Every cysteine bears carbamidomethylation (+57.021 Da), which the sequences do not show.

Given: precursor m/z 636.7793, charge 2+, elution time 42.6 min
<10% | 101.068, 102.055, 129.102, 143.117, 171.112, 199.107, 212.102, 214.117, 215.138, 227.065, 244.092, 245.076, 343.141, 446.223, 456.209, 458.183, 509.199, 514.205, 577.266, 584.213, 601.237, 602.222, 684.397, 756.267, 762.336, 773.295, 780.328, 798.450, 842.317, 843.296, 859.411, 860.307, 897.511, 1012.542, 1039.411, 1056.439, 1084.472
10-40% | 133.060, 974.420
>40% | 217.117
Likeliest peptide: SGDPNMGNSPVPT
Assignment confidence: 90%
PTMs: none; Molecular formula: C51H81N15O21S; Precursor mass error: -0.9 ppm; Matched intensity: 57%; Cleavages seen: 4 of 12; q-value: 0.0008; Source protein: Bile salt-activated lipase (Cel, Q64285); Species: Mus musculus; Precursor neutral mass: 1271.544 Da; Stretches of unproven order: S1-M6, G7-N8, P10-V11, P12-T13
Peak labels: 217.117: y_2, 212.102: int(PN), 602.222: b_6, 199.107: y_2-H2O, 1039.411: b_11-NH3, 1056.439: b_11, 843.296: b_9-NH3, 601.237: int(PNMGNS), 860.307: b_9, 343.141: int(PNM), 102.055: y_1-H2O, 584.213: b_6-H2O, 773.295: b_8, 756.267: b_8-NH3, 514.205: int(PNMGN), 842.317: b_9-H2O

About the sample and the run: Source organism: Mus musculus. Digestion protocol: none (no protease). Mass spectrometer used: Q Exactive.